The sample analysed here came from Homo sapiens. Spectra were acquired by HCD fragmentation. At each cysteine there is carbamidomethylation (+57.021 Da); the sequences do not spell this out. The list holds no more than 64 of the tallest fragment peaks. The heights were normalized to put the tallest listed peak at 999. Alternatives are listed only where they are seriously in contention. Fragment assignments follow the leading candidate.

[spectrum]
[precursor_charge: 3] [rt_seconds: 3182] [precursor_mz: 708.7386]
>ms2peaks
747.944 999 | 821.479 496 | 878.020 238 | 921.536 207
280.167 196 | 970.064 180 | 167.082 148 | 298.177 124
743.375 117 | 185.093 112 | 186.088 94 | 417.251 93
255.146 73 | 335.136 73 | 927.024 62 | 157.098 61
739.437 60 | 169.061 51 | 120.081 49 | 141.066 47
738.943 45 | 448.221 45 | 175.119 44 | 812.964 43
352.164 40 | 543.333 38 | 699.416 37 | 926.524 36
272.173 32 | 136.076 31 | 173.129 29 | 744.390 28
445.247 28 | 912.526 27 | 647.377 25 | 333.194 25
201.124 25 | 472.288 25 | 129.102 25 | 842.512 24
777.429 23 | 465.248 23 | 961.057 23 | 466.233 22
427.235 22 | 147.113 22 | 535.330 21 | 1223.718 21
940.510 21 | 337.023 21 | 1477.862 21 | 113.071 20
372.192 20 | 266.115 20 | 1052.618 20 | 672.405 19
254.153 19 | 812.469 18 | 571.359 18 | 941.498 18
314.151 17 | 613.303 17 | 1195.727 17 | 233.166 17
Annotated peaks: 672.405 (y5), 842.512 (y7), 535.330 (y9^2), 699.416 (y12^2), 747.944 (y13^2), 821.479 (y14^2), 878.020 (y15^2), 921.536 (y16^2), 970.064 (y17^2), 186.088 (b2), 1052.618 (y9-17), 1477.862 (y13-17), 738.943 (y13-18^2), 739.437 (y13-17^2), 812.469 (y14-18^2), 812.964 (y14-17^2), 912.526 (y16-18^2), 961.057 (y17-18^2), 169.061 (b2-17), 266.115 (b3-17), 352.164 (b4-18), 465.248 (b5-18), 466.233 (b5-17), 613.303 (b6-17), 255.146 (a3), 157.098 (int(PS-28)), 167.082 (int(PS-18)), 173.129 (int(SL-28)), 185.093 (int(PS)), 201.124 (int(SL)), 280.167 (int(PSL-18)), 298.177 (int(PSL)), 445.247 (int(PSLF)), 120.081 (imm. F)
Peptide call: ANPSLFPSLQARGIRRVQ[Deamidated]I - confident
Elemental formula: C94H158N30O26
Explained intensity: 78%
Bonds covered: 9 of 18
Taxon: Homo sapiens
Order not shown by the fragments: A1-N2, S8-Q10, A11-R12, G13-I14, R15-I19